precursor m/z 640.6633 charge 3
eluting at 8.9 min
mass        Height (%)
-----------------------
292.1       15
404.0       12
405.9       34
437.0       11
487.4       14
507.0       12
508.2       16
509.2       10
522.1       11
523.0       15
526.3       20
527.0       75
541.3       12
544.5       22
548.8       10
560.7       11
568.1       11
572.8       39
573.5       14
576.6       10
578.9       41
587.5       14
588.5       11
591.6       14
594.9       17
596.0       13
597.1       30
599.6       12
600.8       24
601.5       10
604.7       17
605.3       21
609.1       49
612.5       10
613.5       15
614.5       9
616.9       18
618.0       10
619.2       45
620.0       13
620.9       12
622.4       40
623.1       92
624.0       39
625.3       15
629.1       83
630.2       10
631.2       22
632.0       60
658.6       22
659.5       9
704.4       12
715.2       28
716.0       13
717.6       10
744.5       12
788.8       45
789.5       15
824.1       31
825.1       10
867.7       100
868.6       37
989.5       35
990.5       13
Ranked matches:
  GESAM[Oxidation]LVENTKEEVIVR (confident, 99%)
Molecular formula: C80H138N22O30S; Share of listed intensity explained: 27%; Bond coverage: 9 of 16; From protein: Reticulon-4 (Rtn4, Q99P72); Position in protein: 294-310
Peak labels: 437.0 -> y7++; 487.4 -> y8++; 544.5 -> y9++; 578.9 -> y15+++; 605.3 -> b6; 609.1 -> y10++; 658.6 -> y11++; 704.4 -> b7; 715.2 -> y12++; 744.5 -> y6; 788.8 -> y13++; 824.1 -> y14++ or b15++; 867.7 -> y15++

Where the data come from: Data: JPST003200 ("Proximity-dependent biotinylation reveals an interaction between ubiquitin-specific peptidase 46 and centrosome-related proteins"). Organism(s): Mus musculus. Proteins were cut into peptides with trypsin. Fragments were measured at unit resolution, so match them within 0.5 m/z.